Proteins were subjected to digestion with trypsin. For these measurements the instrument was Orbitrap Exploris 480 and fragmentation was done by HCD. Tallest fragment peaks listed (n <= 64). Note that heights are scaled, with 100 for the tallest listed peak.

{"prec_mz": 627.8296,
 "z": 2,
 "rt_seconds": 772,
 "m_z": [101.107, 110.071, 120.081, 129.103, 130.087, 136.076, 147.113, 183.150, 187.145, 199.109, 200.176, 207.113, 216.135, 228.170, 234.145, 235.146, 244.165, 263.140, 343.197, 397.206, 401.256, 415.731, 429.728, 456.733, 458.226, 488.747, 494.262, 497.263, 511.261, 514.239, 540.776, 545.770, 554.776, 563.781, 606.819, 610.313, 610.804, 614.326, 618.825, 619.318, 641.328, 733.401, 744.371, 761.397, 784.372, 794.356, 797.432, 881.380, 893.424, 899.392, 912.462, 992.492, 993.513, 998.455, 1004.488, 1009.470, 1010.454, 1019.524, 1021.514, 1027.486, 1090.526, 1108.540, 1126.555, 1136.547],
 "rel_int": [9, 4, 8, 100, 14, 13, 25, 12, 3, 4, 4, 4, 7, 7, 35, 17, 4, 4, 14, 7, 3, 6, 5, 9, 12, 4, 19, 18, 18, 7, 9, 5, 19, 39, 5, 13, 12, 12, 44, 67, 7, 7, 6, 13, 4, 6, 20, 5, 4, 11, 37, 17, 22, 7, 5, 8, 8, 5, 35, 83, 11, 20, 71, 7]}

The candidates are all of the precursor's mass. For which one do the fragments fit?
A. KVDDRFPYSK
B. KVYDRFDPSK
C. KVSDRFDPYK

Pick A, KVDDRFPYSK.

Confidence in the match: confident, 99%
Labelled peaks: 129.103 (y1-H2O), 1027.486 (y8), 1126.555 (y9), 619.318 (prec-NH3++), 618.825 (prec-H2O++), 563.781 (y9++), 912.462 (y7), 1021.514 (b8), 234.145 (y2), 147.113 (y1), 993.513 (a8), 797.432 (y6), 1108.540 (b9), 554.776 (b9++), 494.262 (y4), 511.261 (b8++), 343.197 (b3), 130.087 (y1-NH3), 136.076 (imm(Y)), 761.397 (b6), 458.226 (b4), 614.326 (b5), 1090.526 (b9-H2O), 456.733 (y7++), 101.107 (a1), 120.081 (imm(F)), 1010.454 (y8-NH3), 1009.470 (y8-H2O), 228.170 (b2), 641.328 (y5), 397.206 (y3), 216.135 (y2-H2O), 733.401 (a6), 744.371 (b6-NH3), 545.770 (b9-H2O++), 1004.488 (b8-NH3), 429.728 (b7++), 200.176 (a2)